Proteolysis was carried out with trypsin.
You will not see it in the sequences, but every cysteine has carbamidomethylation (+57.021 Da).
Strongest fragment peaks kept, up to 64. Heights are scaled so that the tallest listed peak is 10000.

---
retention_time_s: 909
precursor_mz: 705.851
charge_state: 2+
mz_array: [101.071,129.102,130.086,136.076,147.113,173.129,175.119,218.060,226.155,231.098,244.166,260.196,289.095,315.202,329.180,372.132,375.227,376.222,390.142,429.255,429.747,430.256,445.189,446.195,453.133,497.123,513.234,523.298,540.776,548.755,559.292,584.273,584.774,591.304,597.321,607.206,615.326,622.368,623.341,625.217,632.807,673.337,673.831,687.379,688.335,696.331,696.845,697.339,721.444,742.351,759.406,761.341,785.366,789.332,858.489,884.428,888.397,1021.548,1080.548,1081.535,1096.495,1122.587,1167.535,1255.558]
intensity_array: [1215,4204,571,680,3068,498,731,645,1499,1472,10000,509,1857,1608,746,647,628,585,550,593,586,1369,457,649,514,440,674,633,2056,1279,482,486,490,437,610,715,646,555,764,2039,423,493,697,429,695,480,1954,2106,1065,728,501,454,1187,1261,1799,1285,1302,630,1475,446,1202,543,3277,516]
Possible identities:
1) CGATYHVVHAAPK [firm]
Calculated monoisotopic mass: 1409.6874 Da; Cleavages seen: 11 of 12; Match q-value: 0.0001; Measured neutral mass: 1409.687 Da; Order not shown by the fragments: C1-G2
Identified fragments:
* 129.102 = y1-H2O+
* 130.086 = y1-NH3+
* 136.076 = imm Y
* 147.113 = y1+
* 218.060 = b2+
* 226.155 = y2-H2O+
* 244.166 = y2+
* 289.095 = b3+
* 315.202 = y3+
* 372.132 = b4-H2O+
* 390.142 = b4+
* 429.747 = y8++
* 513.234 = b9++
* 523.298 = y5+
* 548.755 = b10++
* 584.273 = b11++
* 584.774 = b11++ M+1
* 597.321 = y11++
* 622.368 = y6+
* 632.807 = b12++
* 696.845 = prec-H2O++
* 697.339 = prec-NH3++
* 721.444 = y7+
* 761.341 = a7+
* 789.332 = b7+
* 858.489 = y8+
* 888.397 = b8+
* 1021.548 = y9+
* 1096.495 = b10+
* 1122.587 = y10+
* 1167.535 = b11+